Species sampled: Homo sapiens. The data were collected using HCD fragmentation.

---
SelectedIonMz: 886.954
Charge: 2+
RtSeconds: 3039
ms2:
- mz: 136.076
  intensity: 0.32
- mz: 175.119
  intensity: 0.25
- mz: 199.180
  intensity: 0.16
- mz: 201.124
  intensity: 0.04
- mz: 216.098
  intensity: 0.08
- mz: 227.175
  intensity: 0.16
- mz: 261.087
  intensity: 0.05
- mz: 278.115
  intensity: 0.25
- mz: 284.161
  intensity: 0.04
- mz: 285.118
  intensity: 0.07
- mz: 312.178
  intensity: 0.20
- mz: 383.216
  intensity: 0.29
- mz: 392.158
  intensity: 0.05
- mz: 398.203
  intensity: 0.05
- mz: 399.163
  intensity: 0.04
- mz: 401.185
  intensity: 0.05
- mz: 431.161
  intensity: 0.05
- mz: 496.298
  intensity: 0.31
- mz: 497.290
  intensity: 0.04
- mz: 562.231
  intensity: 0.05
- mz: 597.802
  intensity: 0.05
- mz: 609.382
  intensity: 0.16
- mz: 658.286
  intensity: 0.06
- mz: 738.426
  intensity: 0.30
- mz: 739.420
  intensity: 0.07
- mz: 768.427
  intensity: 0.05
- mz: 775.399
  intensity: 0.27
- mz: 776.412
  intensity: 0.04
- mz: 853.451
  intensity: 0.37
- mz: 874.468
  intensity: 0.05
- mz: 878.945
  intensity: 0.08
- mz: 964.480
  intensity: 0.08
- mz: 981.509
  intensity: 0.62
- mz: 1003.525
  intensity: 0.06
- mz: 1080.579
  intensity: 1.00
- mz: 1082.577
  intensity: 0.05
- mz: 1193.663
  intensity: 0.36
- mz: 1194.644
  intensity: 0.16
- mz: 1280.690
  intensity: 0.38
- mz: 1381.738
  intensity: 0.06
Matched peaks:
175.119,y1
312.178,y2
383.216,y3
496.298,y4
609.382,y5
738.426,y6
853.451,y7
981.509,y8
1080.579,y9
1193.663,y10
1280.690,y11
1381.738,y12
278.115,b2
392.158,b3
964.480,y8-17
261.087,b2-17
562.231,b5-18
199.180,internal IL-28
201.124,internal SI
216.098,internal NT
227.175,internal IL
136.076,immonium Y
Peptide call: YNNTSIVQDEILAHR, 99%
Mods: none
Formula: C76H121N23O26
Backbone bonds with an ion: 13 of 14
Source protein: DNA-directed RNA polymerases I and III subunit RPAC1 (POLR1C, O15160)
Position in protein: 95-109
Protein's organism: Homo sapiens
Order taken from the database: Y1-N2